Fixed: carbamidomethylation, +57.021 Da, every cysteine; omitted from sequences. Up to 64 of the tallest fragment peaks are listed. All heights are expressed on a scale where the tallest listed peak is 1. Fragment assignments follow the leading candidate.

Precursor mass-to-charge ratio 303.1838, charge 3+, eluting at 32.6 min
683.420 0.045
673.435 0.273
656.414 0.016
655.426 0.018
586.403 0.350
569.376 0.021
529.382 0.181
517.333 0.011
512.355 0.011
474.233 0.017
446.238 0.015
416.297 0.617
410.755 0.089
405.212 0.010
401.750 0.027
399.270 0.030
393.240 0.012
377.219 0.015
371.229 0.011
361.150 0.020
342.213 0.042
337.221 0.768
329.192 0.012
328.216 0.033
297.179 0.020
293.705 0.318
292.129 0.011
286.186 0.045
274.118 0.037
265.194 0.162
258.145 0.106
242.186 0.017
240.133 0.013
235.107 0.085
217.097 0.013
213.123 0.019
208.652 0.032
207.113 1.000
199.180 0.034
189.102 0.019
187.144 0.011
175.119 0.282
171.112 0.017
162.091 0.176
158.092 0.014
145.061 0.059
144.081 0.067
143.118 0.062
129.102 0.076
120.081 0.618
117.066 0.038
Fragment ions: 175.119 -> y1 +R, 416.297 -> y3 +IK, 208.652 -> y3^2, 529.382 -> y4 +L, 265.194 -> y4^2, 586.403 -> y5 +G, 293.705 -> y5^2, 673.435 -> y6 +S, 337.221 -> y6^2, 410.755 -> y7^2 +F, 235.107 -> b2 +SF, 158.092 -> y1-NH3, 286.186 -> y2-NH3, 399.270 -> y3-NH3, 512.355 -> y4-NH3, 569.376 -> y5-NH3, 655.426 -> y6-H2O, 656.414 -> y6-NH3, 328.216 -> y6-H2O^2, 401.750 -> y7-H2O^2, 217.097 -> b2-H2O, 361.150 -> b4-H2O, 474.233 -> b5-H2O, 207.113 -> a2, 297.179 -> parent-H2O^3, 117.066 -> int(SG-CO), 143.118 -> int(GL-CO), 145.061 -> int(SG), 171.112 -> int(GL), 240.133 -> int(SGL-H2O), 242.186 -> int(IK), 258.145 -> int(SGL), 274.118 -> int(FSG-H2O), 292.129 -> int(FSG), 371.229 -> int(SGLI), 405.212 -> int(FSGL), 120.081 -> immonium F
Sequence: SFSGLIKR
Confidence: 99%
Mods: none
Precursor error: +1.0 ppm
Matched intensity: 91%
Protein's organism: Homo sapiens
Observed mass: 906.530 Da
Order not shown by the fragments: I6-K7

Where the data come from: Sample origin: Homo sapiens. The digesting enzyme was trypsin. Fragmentation | HCD.